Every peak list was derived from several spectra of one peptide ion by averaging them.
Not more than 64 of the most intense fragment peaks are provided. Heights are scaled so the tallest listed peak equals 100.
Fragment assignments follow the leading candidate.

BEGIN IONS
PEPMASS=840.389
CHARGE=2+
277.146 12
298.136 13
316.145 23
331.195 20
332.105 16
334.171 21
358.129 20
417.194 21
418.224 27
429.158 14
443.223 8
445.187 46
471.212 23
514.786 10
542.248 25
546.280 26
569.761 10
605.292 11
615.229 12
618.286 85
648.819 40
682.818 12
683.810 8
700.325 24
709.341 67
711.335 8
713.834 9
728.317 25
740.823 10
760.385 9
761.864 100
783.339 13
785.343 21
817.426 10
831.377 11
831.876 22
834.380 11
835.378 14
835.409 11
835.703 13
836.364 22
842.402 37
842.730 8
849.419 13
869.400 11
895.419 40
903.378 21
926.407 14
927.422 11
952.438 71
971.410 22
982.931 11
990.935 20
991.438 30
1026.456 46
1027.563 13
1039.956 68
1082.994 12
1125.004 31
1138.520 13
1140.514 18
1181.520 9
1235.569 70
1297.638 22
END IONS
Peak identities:
| m/z | ion |
|---|---|
| 331.195 | y3 |
| 418.224 | y4 |
| 546.280 | y5 |
| 709.341 | y6 |
| 895.419 | y7 |
| 952.438 | y8 |
| 1138.520 | y9 |
| 569.761 | y9^2 |
| 1235.569 | y10 |
| 618.286 | y10^2 |
| 682.818 | y11^2 |
| 316.145 | b3 |
| 445.187 | b4 |
| 728.317 | b6 |
| 785.343 | b7 |
| 971.410 | b8 |
| 298.136 | b3-H2O |
| 417.194 | a4 |
| 700.325 | a6 |
| 831.377 | prec-H2O^2 |
| 831.876 | prec-NH3^2 |
| 332.105 | internal SDE |
| 429.158 | internal SDEP |
Rank 1: ISDEPWGWYQSPSK
How sure: very strong
Modified residues: none
Chemical formula: C78H106N18O24

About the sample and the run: The sample originates from Zea mays. For these spectra the fragmentation method was CID.